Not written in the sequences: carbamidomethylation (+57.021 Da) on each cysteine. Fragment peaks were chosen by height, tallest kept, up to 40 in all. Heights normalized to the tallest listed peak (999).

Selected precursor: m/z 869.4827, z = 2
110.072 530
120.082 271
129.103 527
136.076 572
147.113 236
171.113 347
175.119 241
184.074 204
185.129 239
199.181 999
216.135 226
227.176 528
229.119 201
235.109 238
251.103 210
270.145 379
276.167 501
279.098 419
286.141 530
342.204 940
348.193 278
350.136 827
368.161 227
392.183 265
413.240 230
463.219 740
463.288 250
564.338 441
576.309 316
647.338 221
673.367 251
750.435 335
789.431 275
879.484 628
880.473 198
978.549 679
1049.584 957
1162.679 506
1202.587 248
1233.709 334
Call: LLDYALAVESVTTSKK
How sure: 99%
PTMs: none
Elemental formula: C78H132N18O26
Error: -3.0 ppm
Matched intensity: 75%
Cleavages seen: 11 of 15
Order taken from the database: S10-V11, T13-K15
Assigned peaks: 129.103: y1-H2O, 136.076: imm(Y), 147.113: y1, 171.113: int. AV, 185.129: int. AL, 199.181: a2, 216.135: int. SK, 227.176: b2, 229.119: int. LD, 235.109: int. YA, 251.103: int. DY-CO, 279.098: int. DY, 342.204: b3, 348.193: int. YAL, 350.136: int. DYA, 392.183: int. LDY, 413.240: int. LAVE, 463.219: int. LDYA, 463.288: y4, 564.338: y5, 576.309: b5, 750.435: y7, 879.484: y8, 978.549: y9, 1049.584: y10, 1162.679: y11, 1233.709: y12

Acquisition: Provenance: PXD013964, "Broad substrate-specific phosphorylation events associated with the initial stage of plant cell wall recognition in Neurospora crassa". The sample under study is from Neurospora crassa. The sample: strain: FGSC 2489; genotype: wild type; medium: Vogel's salts, pre-grown on 2% sucrose; treatment: D-xylose; dose: 2 mM; time: 2 minute. The protease here was trypsin. These spectra were measured on Q Exactive.